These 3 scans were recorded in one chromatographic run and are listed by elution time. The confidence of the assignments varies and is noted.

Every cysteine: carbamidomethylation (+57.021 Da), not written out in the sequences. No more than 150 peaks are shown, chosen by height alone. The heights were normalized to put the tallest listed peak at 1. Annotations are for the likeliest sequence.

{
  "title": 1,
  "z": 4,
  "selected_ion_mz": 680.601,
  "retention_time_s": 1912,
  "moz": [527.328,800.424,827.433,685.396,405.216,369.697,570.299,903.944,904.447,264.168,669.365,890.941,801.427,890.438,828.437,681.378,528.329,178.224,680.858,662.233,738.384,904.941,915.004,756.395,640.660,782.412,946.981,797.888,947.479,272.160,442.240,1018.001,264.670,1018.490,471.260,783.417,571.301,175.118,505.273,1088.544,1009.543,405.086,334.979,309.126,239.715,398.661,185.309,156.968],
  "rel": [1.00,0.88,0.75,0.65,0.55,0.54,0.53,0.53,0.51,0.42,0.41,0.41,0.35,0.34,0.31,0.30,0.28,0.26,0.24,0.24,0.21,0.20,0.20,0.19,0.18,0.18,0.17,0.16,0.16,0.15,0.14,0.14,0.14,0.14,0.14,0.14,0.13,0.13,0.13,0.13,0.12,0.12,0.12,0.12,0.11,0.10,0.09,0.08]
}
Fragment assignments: 175.12 is y1+, 527.33 is y5+, 264.17 is y5++, 685.40 is y7+, 800.42 is y8+, 890.44 is y18++, 946.98 is y19++, 442.24 is b4+, 570.30 is b6+, 669.37 is b7+, 756.40 is b8+, 827.43 is b9+, 903.94 is b19++, 640.66 is b20+++, 1018.00 is b21++, 782.41 is y8-H2O+, 738.38 is b8-H2O+, 369.70 is b8-H2O++, 405.22 is b9-H2O++, 1009.54 is b11-H2O+, 505.27 is b11-H2O++, 272.16 is int SAI, 264.67 is y5++ 13C, 528.33 is y5+ 13C, 571.30 is b6+ 13C, 783.42 is y8-H2O+ 13C, 801.43 is y8+ 13C, 828.44 is b9+ 13C, 890.94 is y18++ 13C, 904.45 is b19++ 13C, 904.94 is b19++ 13C2, 947.48 is y19++ 13C
Possible sequences:
  RAVDAGVSAISVSNHGGNNLDGTPAAIR (probable, 90%)
PTMs: none; Chemical formula: C112H187N39O40; Calculated mass: 2718.3798 Da; Residues whose order the peaks leave open: R1-D4, A5-G6, S11-N19, G22-T23, P24-I27

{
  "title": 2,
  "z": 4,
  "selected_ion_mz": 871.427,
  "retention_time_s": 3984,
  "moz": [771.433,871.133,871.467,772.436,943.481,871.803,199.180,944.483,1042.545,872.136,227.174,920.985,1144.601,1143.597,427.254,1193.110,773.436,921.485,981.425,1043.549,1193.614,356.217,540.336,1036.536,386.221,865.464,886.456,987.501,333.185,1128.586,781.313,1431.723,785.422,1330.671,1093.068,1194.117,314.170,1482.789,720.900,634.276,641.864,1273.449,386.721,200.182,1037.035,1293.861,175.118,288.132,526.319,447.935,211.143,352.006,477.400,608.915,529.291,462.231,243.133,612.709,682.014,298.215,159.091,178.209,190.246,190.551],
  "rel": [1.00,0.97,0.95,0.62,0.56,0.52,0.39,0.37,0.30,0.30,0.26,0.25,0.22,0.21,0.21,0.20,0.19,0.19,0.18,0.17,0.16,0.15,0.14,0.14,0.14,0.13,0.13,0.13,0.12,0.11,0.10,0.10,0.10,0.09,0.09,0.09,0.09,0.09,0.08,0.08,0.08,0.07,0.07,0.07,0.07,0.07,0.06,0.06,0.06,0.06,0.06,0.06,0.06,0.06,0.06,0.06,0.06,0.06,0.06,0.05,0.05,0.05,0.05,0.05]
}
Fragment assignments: 175.12 is y1+, 333.19 is y3+, 634.28 is y6+, 781.31 is y7+, 981.43 is y9+
Possible sequences:
  AAIDAGDVVVADKTGVIEEVSADYITVM(ox)ADDGTR (uncertain, 60%)

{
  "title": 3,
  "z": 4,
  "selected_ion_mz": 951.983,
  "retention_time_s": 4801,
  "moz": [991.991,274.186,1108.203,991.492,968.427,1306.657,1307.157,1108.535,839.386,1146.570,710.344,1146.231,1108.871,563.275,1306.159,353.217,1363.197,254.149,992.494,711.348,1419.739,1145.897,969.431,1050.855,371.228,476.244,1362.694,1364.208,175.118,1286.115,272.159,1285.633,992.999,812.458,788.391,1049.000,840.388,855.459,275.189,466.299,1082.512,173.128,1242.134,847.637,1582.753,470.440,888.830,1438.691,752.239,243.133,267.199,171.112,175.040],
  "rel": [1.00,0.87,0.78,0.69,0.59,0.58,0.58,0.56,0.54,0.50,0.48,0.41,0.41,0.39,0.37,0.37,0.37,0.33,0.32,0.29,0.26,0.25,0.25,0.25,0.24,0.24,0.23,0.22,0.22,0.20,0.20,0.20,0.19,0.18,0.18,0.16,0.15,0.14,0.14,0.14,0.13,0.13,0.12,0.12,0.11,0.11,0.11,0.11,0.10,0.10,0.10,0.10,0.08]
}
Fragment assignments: 175.12 is y1+, 274.19 is y2+, 476.24 is y4+, 563.28 is y5+, 710.34 is y6+, 839.39 is y7+, 968.43 is y8+, 991.49 is y16++, 1049.00 is y17++, 171.11 is b2+, 272.16 is b3+, 371.23 is b4+, 812.46 is b8+, 1306.16 is b24++, 1362.69 is b25++, 1582.75 is y13-NH3+, 254.15 is b3-H2O+, 353.22 is b4-H2O+, 466.30 is b5-H2O+, 243.13 is int EL, 788.39 is int PERIYE, 275.19 is y2+ 13C, 711.35 is y6+ 13C, 840.39 is y7+ 13C, 969.43 is y8+ 13C, 991.99 is y16++ 13C, 992.49 is y16++ 13C2, 993.00 is y16++ 13C3, 1306.66 is b24++ 13C, 1307.16 is b24++ 13C2, 1363.20 is b25++ 13C
Possible sequences:
  GITVLGDRPPMVSVTNADPERIYELLEEFSSDVR (probable, 90%)
PTMs: none; Chemical formula: C166H266N44O56S; Calculated mass: 3803.9040 Da; From protein: Fatty acid synthase (MSMEI_4637, I7GCU8); Protein's organism: Mycolicibacterium smegmatis; Residues whose order the peaks leave open: G1-I2, L5-R8, P9-A17, P19-E24, S31-D32

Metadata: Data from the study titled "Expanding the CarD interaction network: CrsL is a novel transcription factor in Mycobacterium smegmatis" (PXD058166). Taxonomy: Mycolicibacterium smegmatis. Experimental condition: material: cells; genotype: CarD-FLAG; treatment: anhydrotetracycline induction; dose: 1 ng/mL anhydrotetracycline; time: exponential phase (6 h); medium: Middlebrook 7H9 with 0.2% glycerol and 0.05% Tween 80; extract: anti-FLAG immunoprecipitation eluate. Digestion: trypsin. Fragment spectra were generated by HCD and measured on Orbitrap Fusion Lumos.